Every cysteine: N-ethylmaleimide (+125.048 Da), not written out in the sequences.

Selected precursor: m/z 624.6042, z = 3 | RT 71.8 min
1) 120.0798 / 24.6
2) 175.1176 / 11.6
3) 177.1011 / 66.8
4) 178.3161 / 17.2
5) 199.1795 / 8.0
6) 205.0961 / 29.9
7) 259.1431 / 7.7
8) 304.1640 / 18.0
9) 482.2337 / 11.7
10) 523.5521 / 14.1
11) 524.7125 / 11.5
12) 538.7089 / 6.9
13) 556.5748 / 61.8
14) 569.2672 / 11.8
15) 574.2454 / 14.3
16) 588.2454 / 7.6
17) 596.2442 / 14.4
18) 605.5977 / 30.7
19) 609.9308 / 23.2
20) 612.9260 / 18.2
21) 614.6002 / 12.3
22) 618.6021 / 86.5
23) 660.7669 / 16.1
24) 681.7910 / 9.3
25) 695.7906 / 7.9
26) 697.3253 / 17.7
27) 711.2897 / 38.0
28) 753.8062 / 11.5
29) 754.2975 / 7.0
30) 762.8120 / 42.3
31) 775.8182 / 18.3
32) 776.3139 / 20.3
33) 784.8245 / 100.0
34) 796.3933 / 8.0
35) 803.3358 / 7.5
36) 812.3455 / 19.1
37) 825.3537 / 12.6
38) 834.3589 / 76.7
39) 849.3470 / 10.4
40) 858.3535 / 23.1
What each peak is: 175.1176: y1, 482.2337: y4, 569.2672: y5, 697.3253: y6, 796.3933: y7, 660.7669: y11++, 711.2897: y12++, 784.8245: y13++, 523.5521: y13+++, 834.3589: y14++, 556.5748: y14+++, 605.5977: y15+++, 205.0961: b2, 304.1640: b3, 775.8182: y13-H2O++, 776.3139: y13-NH3++, 825.3537: y14-H2O++, 177.1011: a2, 618.6021: precursor-H2O+++, 120.0798: imm. F
Match: GFVFTENGWVQSYGSR, carrying a calcium ion in place of two protons (+37.947 Da) at an undetermined site (0.90)

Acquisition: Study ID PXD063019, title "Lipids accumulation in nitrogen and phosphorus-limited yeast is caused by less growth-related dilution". Species in the dataset: Yarrowia lipolytica and Rhodotorula toruloides. Recorded for this sample: strain: IFO0880; material: cells; method: label-free data-dependent acquisition, Orbitrap Fusion Lumos. The digest was prepared with trypsin. The fragments were produced by HCD.